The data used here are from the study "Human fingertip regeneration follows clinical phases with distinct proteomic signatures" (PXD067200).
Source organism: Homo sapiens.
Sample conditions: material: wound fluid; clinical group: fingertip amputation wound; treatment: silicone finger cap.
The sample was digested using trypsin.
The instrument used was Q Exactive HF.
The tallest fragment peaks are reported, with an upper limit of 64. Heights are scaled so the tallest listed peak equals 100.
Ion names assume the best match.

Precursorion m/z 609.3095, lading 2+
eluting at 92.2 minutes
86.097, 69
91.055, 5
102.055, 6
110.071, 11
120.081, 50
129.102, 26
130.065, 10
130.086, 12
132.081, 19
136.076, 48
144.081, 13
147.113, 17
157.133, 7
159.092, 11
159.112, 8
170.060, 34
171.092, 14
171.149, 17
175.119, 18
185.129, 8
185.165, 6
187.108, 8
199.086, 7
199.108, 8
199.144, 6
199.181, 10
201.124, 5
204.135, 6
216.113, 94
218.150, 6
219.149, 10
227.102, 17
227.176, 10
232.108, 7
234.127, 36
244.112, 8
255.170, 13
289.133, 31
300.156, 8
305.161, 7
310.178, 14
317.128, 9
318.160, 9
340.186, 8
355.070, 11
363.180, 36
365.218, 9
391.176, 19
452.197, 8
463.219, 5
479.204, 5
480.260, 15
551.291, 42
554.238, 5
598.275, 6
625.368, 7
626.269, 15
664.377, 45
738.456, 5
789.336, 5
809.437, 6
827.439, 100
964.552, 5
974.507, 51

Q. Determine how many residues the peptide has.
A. It contains 9 residues.

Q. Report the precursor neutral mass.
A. That works out to 1216.604 Da: (m/z − 1.00728) × 2.

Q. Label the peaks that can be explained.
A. L/I immonium (86.097); F immonium (120.081); Y immonium (136.076); int IA-CO (157.133); W immonium (159.092); y1 (175.119); int IA (185.129); a1 (216.113); y2-NH3 (305.161); a2 (363.180); b2 (391.176); y4 (480.260); y5 (551.291); b3 (554.238); y6 (664.377); y7-H2O (809.437); y7 (827.439); y8 (974.507)

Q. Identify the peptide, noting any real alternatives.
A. (cam)-WFYIASAFR
Confidence: 0.90
Not ruled out: none